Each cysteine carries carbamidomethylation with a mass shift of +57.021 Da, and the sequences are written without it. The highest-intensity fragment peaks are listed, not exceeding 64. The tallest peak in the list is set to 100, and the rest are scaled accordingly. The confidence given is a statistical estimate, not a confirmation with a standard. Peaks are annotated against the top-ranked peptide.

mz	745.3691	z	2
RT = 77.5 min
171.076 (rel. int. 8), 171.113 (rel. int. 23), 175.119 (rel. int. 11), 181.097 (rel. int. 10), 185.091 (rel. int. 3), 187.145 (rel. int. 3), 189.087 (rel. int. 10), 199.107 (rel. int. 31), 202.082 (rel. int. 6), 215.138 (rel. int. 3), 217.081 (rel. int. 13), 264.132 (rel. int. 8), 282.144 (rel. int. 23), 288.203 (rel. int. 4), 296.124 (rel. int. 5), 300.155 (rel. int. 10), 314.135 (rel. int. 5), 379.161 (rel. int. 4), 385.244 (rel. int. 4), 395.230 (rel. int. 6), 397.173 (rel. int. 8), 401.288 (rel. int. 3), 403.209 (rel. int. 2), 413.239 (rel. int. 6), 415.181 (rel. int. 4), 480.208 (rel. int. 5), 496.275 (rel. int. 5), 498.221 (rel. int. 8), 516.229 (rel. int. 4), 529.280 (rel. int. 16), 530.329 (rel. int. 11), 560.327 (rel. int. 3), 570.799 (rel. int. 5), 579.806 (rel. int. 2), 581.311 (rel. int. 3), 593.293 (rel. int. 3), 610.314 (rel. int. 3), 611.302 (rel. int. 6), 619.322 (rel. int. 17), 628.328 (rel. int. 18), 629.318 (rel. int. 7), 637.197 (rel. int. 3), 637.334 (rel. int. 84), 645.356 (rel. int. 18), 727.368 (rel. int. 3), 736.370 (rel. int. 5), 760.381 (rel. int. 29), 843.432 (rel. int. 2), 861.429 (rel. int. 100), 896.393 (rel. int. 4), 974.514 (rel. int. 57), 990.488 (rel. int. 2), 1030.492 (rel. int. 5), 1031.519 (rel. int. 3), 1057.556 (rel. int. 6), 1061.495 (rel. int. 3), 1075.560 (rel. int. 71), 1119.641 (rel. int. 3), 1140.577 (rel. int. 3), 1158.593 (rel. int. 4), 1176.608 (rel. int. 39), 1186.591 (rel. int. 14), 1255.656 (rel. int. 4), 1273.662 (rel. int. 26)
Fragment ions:
- 175.12: y1 +R
- 288.20: y2 +I
- 401.29: y3 +I
- 530.33: y4 +E
- 645.36: y5 +D
- 760.38: y6 +D
- 861.43: y7 +T
- 974.51: y8 +L
- 1075.56: y9 +T
- 1176.61: y10 +T
- 1273.66: y11 +P
- 637.33: y11++
- 217.08: b2 +TD
- 314.14: b3 +P
- 415.18: b4 +T
- 516.23: b5 +T
- 629.32: b6 +L
- 628.33: y5-NH3
- 1057.56: y9-H2O
- 529.28: y9-H2O++
- 1158.59: y10-H2O
- 579.81: y10-H2O++
- 1255.66: y11-H2O
- 296.12: b3-H2O
- 397.17: b4-H2O
- 498.22: b5-H2O
- 611.30: b6-H2O
- 189.09: a2
- 736.37: precursor-H2O++
- 171.11: int PT-CO
- 181.10: int PT-H2O
- 187.15: int TL-CO
- 199.11: int PT
- 215.14: int TL
- 282.14: int PTT-H2O
- 300.16: int PTT
- 413.24: int PTTL
Matches:
* TDPTTLTDDEIIR (confidence 99%)
Modifications: none
Error: -4.8 ppm
Order not fixed by the main ion series: T1-D2

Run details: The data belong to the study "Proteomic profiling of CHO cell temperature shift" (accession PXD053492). Species: Cricetulus griseus. Sample conditions: strain: CHO-K1 (monoclonal antibody producing); material: cells; medium: SFM-II; treatment: 37 °C (no shift). The digestion used trypsin. The instrument in this experiment was Orbitrap Eclipse; ions were fragmented by HCD.